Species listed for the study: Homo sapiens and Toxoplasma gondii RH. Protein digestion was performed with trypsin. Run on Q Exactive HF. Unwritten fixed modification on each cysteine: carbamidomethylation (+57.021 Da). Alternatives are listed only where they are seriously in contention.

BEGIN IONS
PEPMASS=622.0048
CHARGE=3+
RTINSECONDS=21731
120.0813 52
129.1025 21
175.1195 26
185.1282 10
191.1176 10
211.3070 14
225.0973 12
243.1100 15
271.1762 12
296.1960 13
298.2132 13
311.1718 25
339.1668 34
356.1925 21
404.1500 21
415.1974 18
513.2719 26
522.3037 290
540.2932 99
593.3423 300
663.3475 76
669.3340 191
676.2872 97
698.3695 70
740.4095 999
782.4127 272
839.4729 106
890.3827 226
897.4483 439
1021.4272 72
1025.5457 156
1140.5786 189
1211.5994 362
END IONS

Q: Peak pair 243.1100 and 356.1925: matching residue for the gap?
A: Observed difference: 113.0825. Matching residue: leucine or isoleucine (L/I). Residue mass: 113.0841.

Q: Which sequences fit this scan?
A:
1) QNLLALADKDLEAFFR: very high

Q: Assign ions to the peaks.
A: imm F 120.0813 | y1 175.1195 | LA internal 185.1282 | b2-H2O 225.0973 | b2 243.1100 | LLA internal 298.2132 | b3-NH3 339.1668 | b3 356.1925 | y8++ 513.2719 | b5-H2O 522.3037 | y4 540.2932 | y5 669.3340 | b13++ 698.3695 | y6 782.4127 | b8 839.4729 | y7 897.4483 | y8 1025.5457 | y9 1140.5786 | y10 1211.5994

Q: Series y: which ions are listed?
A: y1, y4, y5, y6, y7, y8, y9 and y10.

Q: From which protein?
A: Tyrosine kinase-like (TKL) protein (BN1205_062280, V5B524, Toxoplasma gondii), residues 1795 to 1810.